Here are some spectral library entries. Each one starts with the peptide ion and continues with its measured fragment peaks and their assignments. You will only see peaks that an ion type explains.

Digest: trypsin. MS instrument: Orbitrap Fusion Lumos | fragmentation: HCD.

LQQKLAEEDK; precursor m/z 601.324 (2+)
129.102	458	y1-H2O
130.086	245	y1-NH3
147.112	489	y1
262.139	999	y2
373.169	269	y3-H2O
391.182	331	y3
544.782	206	y9++
592.809	159	precursor-NH3++
811.466	697	b7
940.506	933	b8
960.500	218	y8
1055.533	725	b9
Conf.: very strong

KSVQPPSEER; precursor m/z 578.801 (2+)
175.119	186	y1
216.134	178	b2
304.161	184	y2
443.263	151	b4
706.387	147	b7-H2O
714.340	999	y6
1028.499	350	y9
Conf.: very strong